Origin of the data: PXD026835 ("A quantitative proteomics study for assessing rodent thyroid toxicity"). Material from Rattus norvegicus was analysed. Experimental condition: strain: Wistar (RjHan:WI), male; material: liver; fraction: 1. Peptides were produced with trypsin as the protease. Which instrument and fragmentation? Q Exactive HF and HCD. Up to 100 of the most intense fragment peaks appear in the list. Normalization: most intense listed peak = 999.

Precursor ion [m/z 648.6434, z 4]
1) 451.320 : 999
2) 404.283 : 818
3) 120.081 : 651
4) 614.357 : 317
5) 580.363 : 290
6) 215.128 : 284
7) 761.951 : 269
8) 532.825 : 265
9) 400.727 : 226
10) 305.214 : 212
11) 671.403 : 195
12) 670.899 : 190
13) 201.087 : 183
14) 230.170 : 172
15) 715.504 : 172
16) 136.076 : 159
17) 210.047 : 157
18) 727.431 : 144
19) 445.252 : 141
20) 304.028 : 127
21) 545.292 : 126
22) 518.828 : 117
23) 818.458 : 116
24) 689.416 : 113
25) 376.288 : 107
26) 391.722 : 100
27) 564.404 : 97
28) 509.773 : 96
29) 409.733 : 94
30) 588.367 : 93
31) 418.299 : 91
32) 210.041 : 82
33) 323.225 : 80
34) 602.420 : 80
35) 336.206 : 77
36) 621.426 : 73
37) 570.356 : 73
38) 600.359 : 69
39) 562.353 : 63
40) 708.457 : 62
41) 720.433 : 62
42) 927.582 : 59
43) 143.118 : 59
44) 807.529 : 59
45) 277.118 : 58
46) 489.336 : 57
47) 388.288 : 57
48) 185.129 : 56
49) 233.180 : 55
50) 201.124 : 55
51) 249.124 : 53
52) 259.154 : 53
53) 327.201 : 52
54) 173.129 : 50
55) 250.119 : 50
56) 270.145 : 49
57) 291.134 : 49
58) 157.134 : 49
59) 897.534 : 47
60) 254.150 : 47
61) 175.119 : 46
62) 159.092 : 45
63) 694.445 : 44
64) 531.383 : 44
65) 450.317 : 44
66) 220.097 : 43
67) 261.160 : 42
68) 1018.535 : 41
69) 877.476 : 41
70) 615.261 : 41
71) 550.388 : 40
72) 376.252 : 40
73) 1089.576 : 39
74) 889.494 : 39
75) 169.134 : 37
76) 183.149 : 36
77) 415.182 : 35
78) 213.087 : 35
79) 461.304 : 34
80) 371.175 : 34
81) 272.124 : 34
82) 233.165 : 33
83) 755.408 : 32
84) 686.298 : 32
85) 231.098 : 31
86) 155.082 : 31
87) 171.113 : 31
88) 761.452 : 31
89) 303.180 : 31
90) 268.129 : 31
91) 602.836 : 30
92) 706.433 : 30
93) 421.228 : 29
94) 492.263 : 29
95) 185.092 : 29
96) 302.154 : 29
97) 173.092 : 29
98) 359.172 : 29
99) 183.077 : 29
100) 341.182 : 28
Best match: (+304.21)-ALLLPDHYLVTVMLSGIK(+304.21) (confidence 0.99)
Modifications: a TMTpro tag on the N-terminus and a TMTpro tag on K18
Elemental formula: C109[13C]14H205N23[15N]4O30S
Error: +1.1 ppm
Matched intensity: 32%
Bonds covered: 13 of 17
Protein match: Staphylococcal nuclease domain-containing protein 1 (Snd1, Q66X93)
Precursor neutral mass: 2590.544 Da
Residues the ladder does not order: P5-D6, T11-L14
Labelled peaks: 451.320 is y1, 564.404 is y2, 621.426 is y3, 708.457 is y4, 376.252 is b1, 489.336 is b2, 602.420 is b3, 715.504 is b4, 927.582 is b6, 532.825 is b7 2+, 614.357 is b8 2+, 670.899 is b9 2+, 720.433 is b10 2+, 761.951 is b11-H2O 2+, 136.076 is imm(Y), 305.214 is tag ion, 671.403 is b9 2+ 13C
Another precursor seems to contribute: (+304.21)-VPSTEAEALASSLMGLFEK(+304.21), charge 4, m/z 647.86; its peaks: 580.363 is y2, 588.367 is b3, 689.416 is b4, 727.431 is y3, 818.458 is b5, 889.494 is b6, 897.534 is y5, 1018.535 is b7, 1089.576 is b8